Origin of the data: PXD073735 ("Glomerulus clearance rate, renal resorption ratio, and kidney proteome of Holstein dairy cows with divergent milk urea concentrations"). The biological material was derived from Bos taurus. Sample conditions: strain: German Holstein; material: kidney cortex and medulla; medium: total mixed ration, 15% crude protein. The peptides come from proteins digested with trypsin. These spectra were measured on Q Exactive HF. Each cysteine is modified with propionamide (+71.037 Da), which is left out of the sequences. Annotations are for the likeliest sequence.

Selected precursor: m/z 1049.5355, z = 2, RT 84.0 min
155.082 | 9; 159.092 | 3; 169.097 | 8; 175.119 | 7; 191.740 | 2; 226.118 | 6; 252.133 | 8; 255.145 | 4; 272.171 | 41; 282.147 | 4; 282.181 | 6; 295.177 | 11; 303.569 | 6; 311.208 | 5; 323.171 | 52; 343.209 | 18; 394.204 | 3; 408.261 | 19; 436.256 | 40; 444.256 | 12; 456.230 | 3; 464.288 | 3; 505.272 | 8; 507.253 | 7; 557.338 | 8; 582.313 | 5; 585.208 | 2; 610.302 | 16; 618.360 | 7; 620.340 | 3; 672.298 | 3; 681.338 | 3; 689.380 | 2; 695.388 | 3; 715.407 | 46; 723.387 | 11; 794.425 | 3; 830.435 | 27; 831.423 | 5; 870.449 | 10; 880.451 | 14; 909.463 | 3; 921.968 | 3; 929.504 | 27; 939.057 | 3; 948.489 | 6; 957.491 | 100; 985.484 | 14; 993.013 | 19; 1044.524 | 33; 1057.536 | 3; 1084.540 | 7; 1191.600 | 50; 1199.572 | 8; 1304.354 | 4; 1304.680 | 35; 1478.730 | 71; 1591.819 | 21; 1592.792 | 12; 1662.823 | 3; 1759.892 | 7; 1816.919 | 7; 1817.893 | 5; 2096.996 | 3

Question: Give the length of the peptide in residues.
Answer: 20 residues long.

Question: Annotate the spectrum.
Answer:
175.12  y1 +R
272.17  y2 +P
343.21  y3 +A
444.26  y4 +T
557.34  y5 +L
715.41  y7 +GT
830.44  y8 +D
929.50  y9 +V
1044.52  y10 +D
1191.60  y11 +F
1304.68  y12 +L
1478.73  y13 +C
1591.82  y14 +L
1759.89  y16 +PA
880.45  y16(2+)
1816.92  y17 +G
957.49  y18(2+) +P
993.01  y19(2+) +A
282.15  b3 +(ac)-AAP
507.25  b6 +GPA
620.34  b7 +L
255.15  y2-17
948.49  y18-18(2+)
155.08  PG internal
169.10  AP internal
226.12  APG internal
252.13  PGP internal
282.18  PAL internal
323.17  APGP internal
436.26  PGPAL internal
456.23  PALC internal
610.30  PGPALC internal

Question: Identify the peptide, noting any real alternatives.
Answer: (ac)-AAPGPALCLFDVDGTLTAPR
P(correct): 0.99